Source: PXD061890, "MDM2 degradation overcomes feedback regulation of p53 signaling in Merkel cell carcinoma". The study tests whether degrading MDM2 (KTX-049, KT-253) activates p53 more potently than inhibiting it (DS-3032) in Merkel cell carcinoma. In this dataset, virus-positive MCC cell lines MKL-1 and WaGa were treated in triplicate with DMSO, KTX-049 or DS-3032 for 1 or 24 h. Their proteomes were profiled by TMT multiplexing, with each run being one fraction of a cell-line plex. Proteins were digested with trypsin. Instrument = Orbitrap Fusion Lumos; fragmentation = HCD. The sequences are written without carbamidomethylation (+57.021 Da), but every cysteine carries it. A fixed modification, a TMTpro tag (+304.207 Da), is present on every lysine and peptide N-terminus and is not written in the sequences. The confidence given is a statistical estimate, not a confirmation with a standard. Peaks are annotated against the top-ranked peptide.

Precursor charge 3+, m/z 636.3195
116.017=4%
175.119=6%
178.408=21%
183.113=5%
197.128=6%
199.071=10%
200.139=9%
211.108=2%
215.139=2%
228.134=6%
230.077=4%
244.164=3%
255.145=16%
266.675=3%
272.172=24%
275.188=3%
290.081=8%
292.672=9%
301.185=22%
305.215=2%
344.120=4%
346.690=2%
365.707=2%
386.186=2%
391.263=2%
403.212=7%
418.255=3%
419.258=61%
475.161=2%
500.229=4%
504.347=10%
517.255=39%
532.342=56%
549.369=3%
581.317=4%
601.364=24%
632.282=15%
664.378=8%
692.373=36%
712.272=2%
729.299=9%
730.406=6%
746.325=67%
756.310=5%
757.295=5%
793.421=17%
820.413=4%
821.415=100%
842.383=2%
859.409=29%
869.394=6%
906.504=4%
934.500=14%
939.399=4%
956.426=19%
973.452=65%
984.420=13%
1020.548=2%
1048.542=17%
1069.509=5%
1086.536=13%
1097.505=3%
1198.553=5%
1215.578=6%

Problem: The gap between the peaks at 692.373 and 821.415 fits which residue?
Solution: It works out to 129.042, which fits glutamate (E) (residue mass 129.043).

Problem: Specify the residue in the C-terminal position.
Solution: Arginine [R].

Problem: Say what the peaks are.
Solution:
b(4)	821.415
y(6)	746.325
y(8)	973.452
b(1)	419.258
b(2)	532.342
y(4)	517.255
b(3)	692.373
y(7)	859.409
y(2)	272.172
y(8)-17	956.426
b(6)	1048.542
a(4)	793.421
y(2)-17	255.145
y(5)	632.282
b(5)	934.500
y(9)	1086.536
a(2)	504.347
int. IN-28	200.139
y(6)-17	729.299
int. CE	290.081
a(3)	664.378
y(3)	403.212
int. IN	228.134
y(10)	1215.578
y(1)	175.119
y(9)-17	1069.509
y(10)-17	1198.553
y(4)-17	500.229
int. NDN	344.120
int. ND	230.077
a(5)	906.504
whole tag	305.215
y(7)-17	842.383
int. NDNM	475.161
y(3)-17	386.186
a(6)	1020.548
a(1)	391.263

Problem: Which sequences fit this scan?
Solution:
* NLCEININDNMPR (confidence 0.99)

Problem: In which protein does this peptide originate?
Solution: WD repeat-containing protein 91 (WDR91, A4D1P6), residues 485 to 497.

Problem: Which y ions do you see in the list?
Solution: y1, y2, y3, y4, y5, y6, y7, y8, y9 and y10.

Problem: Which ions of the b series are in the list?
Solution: b1, b2, b3, b4, b5 and b6.